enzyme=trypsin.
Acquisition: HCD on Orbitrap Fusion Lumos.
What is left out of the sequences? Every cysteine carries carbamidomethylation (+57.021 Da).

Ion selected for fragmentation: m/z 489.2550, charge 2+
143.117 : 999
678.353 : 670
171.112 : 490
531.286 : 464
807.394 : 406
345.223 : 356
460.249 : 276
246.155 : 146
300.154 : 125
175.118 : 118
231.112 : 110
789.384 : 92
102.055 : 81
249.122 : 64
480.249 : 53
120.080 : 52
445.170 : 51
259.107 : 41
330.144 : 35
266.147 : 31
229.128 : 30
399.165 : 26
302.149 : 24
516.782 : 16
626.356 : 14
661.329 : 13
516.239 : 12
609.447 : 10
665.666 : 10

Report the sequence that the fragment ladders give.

Precursor m/z 489.2550, charge 2+, neutral mass 976.495 Da.

The y series goes from the C-terminus, and its starting value is water plus a proton (19.018):
y1 175.118: +156.100 = R
y2 246.155: +71.037 = A
y3 345.223: +99.068 = V
y4 460.249: +115.026 = D
y5 531.286: +71.037 = A
y6 678.353: +147.067 = F
y7 807.394: +129.041 = E
From the final y ion to the whole peptide (MH+): 170.11 = a gap (could be A + V, or G + L/I, in either order)

Start at 1.007 (a proton) and follow the b series from the N-terminus:
b2 171.112: +170.105 = a gap (could be A + V, or G + L/I, in either order)
b3 300.154: +129.042 = E

That gives {170.105}EFADVAR; these steps do not settle the rest.

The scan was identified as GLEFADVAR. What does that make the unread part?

GL weighs 170.106, for the gap of 170.105.
Its calculated mass is 976.498 Da, and the precursor gives 976.495.

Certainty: confident, 99%
Ion assignments: 102.055 [immonium E] | 120.080 [immonium F] | 143.117 [a(2)] | 171.112 [b(2)] | 175.118 [y(1)] | 229.128 [y(2)-NH3] | 246.155 [y(2)] | 266.147 [y(5)(2+)] | 300.154 [b(3)] | 345.223 [y(3)] | 460.249 [y(4)] | 480.249 [parent-H2O(2+)] | 531.286 [y(5)] | 661.329 [y(6)-NH3] | 678.353 [y(6)] | 789.384 [y(7)-H2O] | 807.394 [y(7)]